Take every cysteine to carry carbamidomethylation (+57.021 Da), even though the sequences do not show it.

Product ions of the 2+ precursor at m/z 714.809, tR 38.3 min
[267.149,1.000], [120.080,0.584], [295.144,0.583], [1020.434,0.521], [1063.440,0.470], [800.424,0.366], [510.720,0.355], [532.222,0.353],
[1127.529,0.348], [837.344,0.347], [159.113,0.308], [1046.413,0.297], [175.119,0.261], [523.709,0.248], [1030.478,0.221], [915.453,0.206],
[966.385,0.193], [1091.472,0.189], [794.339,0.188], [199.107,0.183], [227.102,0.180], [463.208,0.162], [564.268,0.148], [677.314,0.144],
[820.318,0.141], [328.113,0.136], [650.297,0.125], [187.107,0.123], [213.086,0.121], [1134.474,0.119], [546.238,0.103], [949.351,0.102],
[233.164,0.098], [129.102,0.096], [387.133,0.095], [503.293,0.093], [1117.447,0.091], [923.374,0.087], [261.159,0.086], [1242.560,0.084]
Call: FFAPECGRCQ[+0.9840]R
Match probability: 80%
Other contenders: FFAPECGR[+0.9840]CQR (20%)
Too few site-determining ions to place the modification firmly.
From protein: PDZ and LIM domain protein 5 (PDLIM5, Q96HC4)
Residues: 474-484
Taxon: Homo sapiens
Measured neutral mass: 1427.603 Da
Interpreted peaks under the best match: a2 = 267.15, immonium F = 120.08, b2 = 295.14, y8 = 1063.44, y8²⁺ = 532.22, y6 = 837.34, y8-NH3 = 1046.41, y1 = 175.12, y8-NH3²⁺ = 523.71, y7 = 966.39, internal-PE-CO = 199.11, internal-PE = 227.10, y5 = 677.31, y6-NH3 = 820.32, y9 = 1134.47, internal-PEC = 387.13, y9-NH3 = 1117.45

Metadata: Species of origin: Homo sapiens. Sample conditions: clinical group: histologically normal; time: adult; material: spinal cord; extract: basic reversed-phase peptide fractionation; method: basic reversed-phase fractionation, LTQ Orbitrap Elite; fraction: 15. Digestion of the proteins employed trypsin. Fragmentation used: HCD.